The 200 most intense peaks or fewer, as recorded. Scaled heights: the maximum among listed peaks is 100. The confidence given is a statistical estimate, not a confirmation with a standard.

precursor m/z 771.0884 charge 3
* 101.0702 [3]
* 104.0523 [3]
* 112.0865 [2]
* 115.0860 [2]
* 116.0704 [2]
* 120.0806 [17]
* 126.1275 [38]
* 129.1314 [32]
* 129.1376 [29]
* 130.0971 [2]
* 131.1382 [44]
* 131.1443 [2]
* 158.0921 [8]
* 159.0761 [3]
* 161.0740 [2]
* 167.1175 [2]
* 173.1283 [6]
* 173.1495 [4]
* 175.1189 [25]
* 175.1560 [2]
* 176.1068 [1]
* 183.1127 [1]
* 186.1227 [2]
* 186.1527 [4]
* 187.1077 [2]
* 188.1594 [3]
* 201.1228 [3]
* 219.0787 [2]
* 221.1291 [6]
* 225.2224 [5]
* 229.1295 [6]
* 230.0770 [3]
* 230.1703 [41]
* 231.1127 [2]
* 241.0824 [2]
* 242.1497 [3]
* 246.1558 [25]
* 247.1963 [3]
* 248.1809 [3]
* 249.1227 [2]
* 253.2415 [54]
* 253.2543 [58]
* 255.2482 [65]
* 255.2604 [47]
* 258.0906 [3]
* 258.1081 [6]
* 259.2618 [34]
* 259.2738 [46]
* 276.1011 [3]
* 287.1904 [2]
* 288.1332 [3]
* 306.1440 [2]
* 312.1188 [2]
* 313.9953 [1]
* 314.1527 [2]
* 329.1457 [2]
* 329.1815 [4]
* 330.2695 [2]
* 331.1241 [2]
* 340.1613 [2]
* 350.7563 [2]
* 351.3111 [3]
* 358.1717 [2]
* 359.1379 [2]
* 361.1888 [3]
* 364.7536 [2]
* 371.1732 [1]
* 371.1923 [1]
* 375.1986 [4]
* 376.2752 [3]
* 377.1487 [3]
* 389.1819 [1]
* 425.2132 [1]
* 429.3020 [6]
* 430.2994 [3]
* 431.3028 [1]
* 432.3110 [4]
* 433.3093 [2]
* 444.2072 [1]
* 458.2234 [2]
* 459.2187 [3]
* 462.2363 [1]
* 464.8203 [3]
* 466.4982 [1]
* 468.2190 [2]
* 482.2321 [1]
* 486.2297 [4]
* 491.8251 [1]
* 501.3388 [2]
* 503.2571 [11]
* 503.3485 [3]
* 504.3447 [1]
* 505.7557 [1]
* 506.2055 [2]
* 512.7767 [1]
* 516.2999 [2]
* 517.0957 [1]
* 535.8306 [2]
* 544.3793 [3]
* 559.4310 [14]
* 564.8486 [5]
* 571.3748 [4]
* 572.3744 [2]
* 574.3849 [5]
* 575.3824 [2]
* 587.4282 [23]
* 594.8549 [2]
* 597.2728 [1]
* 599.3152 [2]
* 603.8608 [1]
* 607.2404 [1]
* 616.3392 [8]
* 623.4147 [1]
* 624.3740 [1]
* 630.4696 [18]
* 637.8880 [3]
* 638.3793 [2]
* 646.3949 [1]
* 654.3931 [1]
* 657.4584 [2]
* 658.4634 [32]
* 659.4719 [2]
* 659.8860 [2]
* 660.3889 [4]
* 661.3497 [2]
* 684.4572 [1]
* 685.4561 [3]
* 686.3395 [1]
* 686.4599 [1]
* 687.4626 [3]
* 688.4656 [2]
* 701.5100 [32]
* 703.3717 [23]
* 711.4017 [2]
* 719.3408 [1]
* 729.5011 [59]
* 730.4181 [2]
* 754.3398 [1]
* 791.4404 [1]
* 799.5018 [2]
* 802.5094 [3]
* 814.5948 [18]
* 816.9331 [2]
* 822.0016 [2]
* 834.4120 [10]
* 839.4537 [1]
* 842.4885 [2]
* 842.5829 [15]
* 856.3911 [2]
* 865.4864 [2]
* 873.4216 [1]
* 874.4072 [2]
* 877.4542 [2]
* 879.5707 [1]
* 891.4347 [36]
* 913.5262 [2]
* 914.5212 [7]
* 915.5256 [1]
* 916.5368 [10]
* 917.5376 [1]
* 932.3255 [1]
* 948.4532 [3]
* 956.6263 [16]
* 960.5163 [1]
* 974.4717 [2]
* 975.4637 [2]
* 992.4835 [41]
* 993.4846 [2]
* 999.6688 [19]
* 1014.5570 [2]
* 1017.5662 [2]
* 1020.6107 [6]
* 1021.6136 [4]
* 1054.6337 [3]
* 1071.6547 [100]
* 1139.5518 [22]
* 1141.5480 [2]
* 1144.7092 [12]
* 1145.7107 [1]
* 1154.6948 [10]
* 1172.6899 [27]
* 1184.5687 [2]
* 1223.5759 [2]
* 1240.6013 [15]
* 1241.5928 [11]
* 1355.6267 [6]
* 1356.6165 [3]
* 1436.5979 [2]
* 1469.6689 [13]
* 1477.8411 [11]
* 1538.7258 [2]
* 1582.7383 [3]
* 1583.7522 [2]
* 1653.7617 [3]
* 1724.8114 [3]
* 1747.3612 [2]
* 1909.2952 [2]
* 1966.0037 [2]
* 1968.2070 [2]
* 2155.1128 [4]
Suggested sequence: (+229.16)-K(+229.16)AAINDTFTGMSIQEAR [0.99]
Modified residues: a TMT 6/10/11-plex tag on the N-terminus and a TMT 6/10/11-plex tag on K1
Calculated monoisotopic mass: 2310.2408 Da
Error: +1.1 ppm
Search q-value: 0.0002
Species: Mytilus galloprovincialis
Peaks accounted for:
101.07  Q immonium
104.05  M immonium
112.09  R-NH3 immonium
120.08  F immonium
126.13  reporter ion
129.13  reporter ion
129.14  reporter ion
131.14  reporter ion
131.14  reporter ion
158.09  y1-NH3
159.08  internal-TG
173.13  internal-SI-CO
175.12  y1
183.11  internal-SI-H2O
201.12  internal-SI
219.08  internal-MS
221.13  internal-TF-CO
229.13  y2-NH3
230.08  internal-ND
230.17  intact tag
231.11  internal-TF-H2O
242.15  internal-IQ
246.16  y2
249.12  internal-TF
258.09  internal-GMS-H2O
258.11  internal-QE
276.10  internal-GMS
288.13  internal-FTG-H2O
306.14  internal-FTG
329.15  internal-QEA
329.18  internal-SIQ
331.12  internal-NDT
358.17  y3-NH3
371.19  internal-IQE
375.20  y3
377.15  internal-TGMS
389.18  internal-GMSI
444.21  internal-INDT
458.22  internal-SIQE
486.23  y4-NH3
503.26  y4
559.43  a1
587.43  b1
599.32  y5-NH3
616.34  y5
630.47  a2
658.46  b2
659.47  b2 13C
660.39  b8^2+
686.34  y6-NH3
701.51  a3
703.37  y6
729.50  b3
730.42  b10-H2O^2+
814.59  a4
834.41  y7
839.45  b12-H2O^2+
842.58  b4
873.42  y8-H2O
874.41  y8-NH3
891.43  y8
956.63  b5
960.52  b14-NH3^2+
974.47  y9-H2O
975.46  y9-NH3
992.48  y9
993.48  y9 13C
1054.63  b6-NH3
1071.65  b6
1139.55  y10
1154.69  b7-H2O
1223.58  y11-NH3
1240.60  y11
1355.63  y12
1469.67  y13
1477.84  b10
1582.74  y14
1583.75  y14 13C
1724.81  y16

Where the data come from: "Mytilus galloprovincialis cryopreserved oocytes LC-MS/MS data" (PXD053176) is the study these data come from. Sampled organism(s): Mytilus galloprovincialis. Sample conditions: material: oocytes; multiplexed conditions: seawater control, DMSO 1.5 M, ethylene glycol 1.5 M, each cryoprotectant with flash freezing or monitored slow freezing; fraction: 6. The digest was prepared with trypsin. Acquisition instrument: LTQ Orbitrap Elite.